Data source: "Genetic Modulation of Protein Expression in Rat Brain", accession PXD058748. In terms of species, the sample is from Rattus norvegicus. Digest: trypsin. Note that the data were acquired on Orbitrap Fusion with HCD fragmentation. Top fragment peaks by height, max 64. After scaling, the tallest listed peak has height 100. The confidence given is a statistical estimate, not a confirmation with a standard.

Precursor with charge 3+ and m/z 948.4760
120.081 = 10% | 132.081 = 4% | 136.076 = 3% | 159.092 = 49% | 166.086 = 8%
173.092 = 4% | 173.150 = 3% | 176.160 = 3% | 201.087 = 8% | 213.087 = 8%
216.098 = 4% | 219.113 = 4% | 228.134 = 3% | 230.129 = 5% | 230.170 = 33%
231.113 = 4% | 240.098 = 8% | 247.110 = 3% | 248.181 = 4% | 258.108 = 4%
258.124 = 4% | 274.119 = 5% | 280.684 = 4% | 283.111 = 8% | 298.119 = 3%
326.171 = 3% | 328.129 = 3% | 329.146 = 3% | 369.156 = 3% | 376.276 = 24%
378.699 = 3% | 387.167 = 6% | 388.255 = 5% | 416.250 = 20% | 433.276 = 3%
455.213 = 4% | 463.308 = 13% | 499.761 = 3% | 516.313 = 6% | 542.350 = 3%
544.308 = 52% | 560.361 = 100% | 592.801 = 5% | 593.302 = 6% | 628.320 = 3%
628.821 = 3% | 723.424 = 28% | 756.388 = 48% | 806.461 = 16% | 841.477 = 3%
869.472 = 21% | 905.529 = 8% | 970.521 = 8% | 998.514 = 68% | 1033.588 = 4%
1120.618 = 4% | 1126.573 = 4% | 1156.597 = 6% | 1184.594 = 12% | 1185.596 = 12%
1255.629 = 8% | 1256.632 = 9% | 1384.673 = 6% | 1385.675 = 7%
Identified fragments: 120.081 is F immonium; 136.076 is Y immonium; 159.092 is W immonium; 173.092 is internal AE-CO; 201.087 is internal AE; 213.087 is internal PD; 216.098 is internal SGA; 228.134 is internal GAV; 230.129 is internal WA-CO; 230.170 is intact tag; 240.098 is internal EQ-H2O; 247.110 is internal VM(ox); 258.108 is internal EQ; 258.124 is internal WA; 280.684 is y(3)^2+; 326.171 is internal PDI; 329.146 is internal AEQ; 369.156 is internal EWA-H2O; 376.276 is y(1); 387.167 is internal EWA; 388.255 is a(1); 416.250 is b(1); 455.213 is internal PDIE; 463.308 is y(2); 516.313 is a(2); 542.350 is y(3)-H2O; 544.308 is b(2); 560.361 is y(3); 723.424 is y(4); 756.388 is b(4); 806.461 is y(5)-CH4SO; 841.477 is a(5); 869.472 is b(5); 905.529 is y(6)-CH4SO; 970.521 is a(6); 998.514 is b(6); 1033.588 is y(8)-CH4SO; 1120.618 is y(9)-CH4SO; 1156.597 is a(7); 1184.594 is b(7); 1185.596 is b(7) M+1; 1255.629 is b(8); 1256.632 is b(8) M+1; 1384.673 is b(9); 1385.675 is b(9) M+1
Peptide matches:
  (tmt)-WQPDIEWAEQFSGAVM(ox)YPSK(tmt) (near certain)
PTMs: a TMT 6/10/11-plex tag on the N-terminus, oxidation on M16 and a TMT 6/10/11-plex tag on K20 | Molecular formula: C126[13C]8H193N27[15N]2O37S | Calculated mass: 2842.4042 Da | Backbone bonds with an ion: 12 of 19